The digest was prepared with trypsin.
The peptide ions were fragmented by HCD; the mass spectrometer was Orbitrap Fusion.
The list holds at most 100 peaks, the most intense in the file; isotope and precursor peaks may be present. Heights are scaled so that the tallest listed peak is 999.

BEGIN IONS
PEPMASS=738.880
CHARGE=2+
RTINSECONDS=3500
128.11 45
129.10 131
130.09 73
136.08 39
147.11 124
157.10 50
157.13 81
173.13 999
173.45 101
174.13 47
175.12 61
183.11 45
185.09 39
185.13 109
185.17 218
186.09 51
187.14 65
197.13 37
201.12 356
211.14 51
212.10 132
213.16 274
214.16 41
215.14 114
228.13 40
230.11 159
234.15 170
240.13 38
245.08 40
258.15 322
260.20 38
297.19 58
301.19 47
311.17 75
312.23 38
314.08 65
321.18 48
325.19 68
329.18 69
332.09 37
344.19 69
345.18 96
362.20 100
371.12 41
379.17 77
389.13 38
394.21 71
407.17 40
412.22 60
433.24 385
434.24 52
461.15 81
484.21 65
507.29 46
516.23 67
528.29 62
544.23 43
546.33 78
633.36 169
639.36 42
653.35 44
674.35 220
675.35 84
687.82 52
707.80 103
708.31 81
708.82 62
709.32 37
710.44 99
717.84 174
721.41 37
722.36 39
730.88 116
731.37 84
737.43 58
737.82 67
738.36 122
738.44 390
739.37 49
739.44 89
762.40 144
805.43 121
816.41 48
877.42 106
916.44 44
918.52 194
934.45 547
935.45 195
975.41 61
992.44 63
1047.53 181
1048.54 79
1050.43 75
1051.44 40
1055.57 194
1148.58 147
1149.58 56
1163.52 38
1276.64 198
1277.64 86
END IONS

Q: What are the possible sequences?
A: {"TVGATLGDESIAQSK": "confident, 99%"}

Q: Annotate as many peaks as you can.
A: 147.11 y1, 234.15 y2, 362.20 y3, 433.24 y4, 546.33 y5, 633.36 y6, 762.40 y7, 877.42 y8, 934.45 y9, 1047.53 y10, 1148.58 y11, 1276.64 y13, 201.12 b2, 258.15 b3, 329.18 b4, 129.10 y1-H2O, 130.09 y1-NH3, 344.19 y3-H2O, 345.18 y3-NH3, 916.44 y9-H2O, 183.11 b2-H2O, 240.13 b3-H2O, 311.17 b4-H2O, 412.22 b5-H2O, 173.13 a2, 301.19 a4, 157.10 internal VG, 157.13 internal IA-CO, 185.13 internal IA, 187.14 internal TL-CO, 197.13 internal TL-H2O, 212.10 internal GAT-H2O, 215.14 internal TL, 228.13 internal VGA, 230.11 internal GAT, 245.08 internal DE, 389.13 internal GDES, 174.13 a2 isotope, 434.24 y4 isotope, 935.45 y9 isotope, 1048.54 y10 isotope, 1149.58 y11 isotope, 1277.64 y13 isotope

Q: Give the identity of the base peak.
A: m/z 173.13 is due to a2, that is, the first 2 residues (TV), charge 1+, minus CO.

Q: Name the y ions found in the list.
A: y1, y2, y3, y4, y5, y6, y7, y8, y9, y10, y11 and y13.